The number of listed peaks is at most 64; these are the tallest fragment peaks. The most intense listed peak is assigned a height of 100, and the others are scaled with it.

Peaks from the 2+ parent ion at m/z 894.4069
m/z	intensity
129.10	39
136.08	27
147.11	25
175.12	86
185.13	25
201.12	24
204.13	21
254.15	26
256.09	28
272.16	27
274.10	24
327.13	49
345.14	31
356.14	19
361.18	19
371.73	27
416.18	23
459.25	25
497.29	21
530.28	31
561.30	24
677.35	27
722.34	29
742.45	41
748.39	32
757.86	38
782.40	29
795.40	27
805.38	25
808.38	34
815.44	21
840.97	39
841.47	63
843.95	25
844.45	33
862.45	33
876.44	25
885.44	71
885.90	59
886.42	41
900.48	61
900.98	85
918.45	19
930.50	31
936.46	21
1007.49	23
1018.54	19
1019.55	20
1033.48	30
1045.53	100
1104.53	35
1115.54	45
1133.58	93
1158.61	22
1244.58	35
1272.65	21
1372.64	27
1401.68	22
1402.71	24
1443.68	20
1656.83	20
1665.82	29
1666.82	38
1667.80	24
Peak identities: 175.12 y1 | 459.25 y3 | 530.28 y4 | 677.35 y5 | 748.39 y6 | 885.44 y7 | 1115.54 y9 | 1244.58 y10 | 1372.64 y11 | 1443.68 y12 | 722.34 y12++ | 757.86 y13++ | 808.38 y14++ | 274.10 b2 | 345.14 b3 | 416.18 b4 | 256.09 b2-H2O | 327.13 b3-H2O | 885.90 prec-NH3++
Sequences that fit:
1) [Carbamidomethyl]-DTAAQETEHAFAHFR, 50%
2) D[Carbamidomethyl]TAAQETEHAFAHFR, 35%
Neutral mass: 1786.799 Da

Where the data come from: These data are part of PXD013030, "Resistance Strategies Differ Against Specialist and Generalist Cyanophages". Recorded for this sample: organism: Synechococcus; treatment: uninfected. Proteins were subjected to digestion with trypsin. The peptide ions were fragmented by HCD; the mass spectrometer was Q Exactive.